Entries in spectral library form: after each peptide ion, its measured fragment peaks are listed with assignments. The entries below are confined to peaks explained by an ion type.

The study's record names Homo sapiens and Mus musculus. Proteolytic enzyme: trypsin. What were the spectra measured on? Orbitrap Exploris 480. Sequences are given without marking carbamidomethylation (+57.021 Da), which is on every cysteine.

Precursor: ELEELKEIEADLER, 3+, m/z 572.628
-----
- 158.092 [18] y1-NH3+
- 175.119 [82] y1+
- 215.139 [100] a2+
- 225.123 [30] b2-H2O+
- 241.081 [18] int. EE-H2O
- 243.134 [38] b2+
- 259.092 [35] int. EE
- 304.161 [14] y2+
- 354.165 [20] b3-H2O+
- 371.230 [11] int. ELK
- 372.176 [11] b3+
- 417.245 [64] y3+
- 483.209 [24] b4-H2O+
- 532.272 [51] y4+
- 551.789 [27] y9++
- 603.309 [74] y5+
- 672.847 [16] y11++
- 714.339 [15] y6-H2O+
- 728.370 [9] y12-H2O++
- 732.351 [73] y6+
- 845.435 [38] y7+
- 853.429 [36] b7-H2O+
- 956.466 [13] y8-H2O+
- 974.476 [58] y8+
- 1102.569 [17] y9+
-----
ID confidence: almost certain

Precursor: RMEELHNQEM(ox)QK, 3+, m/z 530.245
-----
- 129.102 [100] y1-H2O+
- 130.086 [44] y1-NH3+
- 147.113 [45] y1+
- 257.161 [13] y2-H2O+
- 258.144 [23] y2-NH3+
- 275.171 [5] y2+
- 372.151 [14] int. NQE
- 398.692 [20] b6++
- 417.192 [15] b3+
- 455.713 [28] b7++
- 508.911 [23] precursor-CH4SO+++
- 519.743 [30] b8++
- 546.233 [57] b4+
- 584.264 [29] b9++
- 631.323 [23] a5+
- 649.266 [6] b10-NH3++
- 657.782 [10] b10++
- 659.318 [58] b5+
- 729.352 [14] y6-CH4SO+
- 793.350 [8] y6+
- 796.377 [17] b6+
- 910.417 [6] b7+
-----
ID confidence: almost certain

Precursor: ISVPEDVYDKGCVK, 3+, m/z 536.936
-----
- 129.102 [100] y1-H2O+
- 147.112 [77] y1+
- 201.123 [52] b2+
- 282.181 [28] b3-H2O+
- 463.233 [29] y4+
- 542.262 [14] y9++
- 591.328 [39] y5+
- 655.307 [85] y11++
- 706.353 [25] y6+
- 869.415 [53] y7+
- 968.485 [19] y8+
- 1083.512 [45] y9+
- 1212.553 [24] y10+
- 1309.611 [14] y11+
-----
ID confidence: almost certain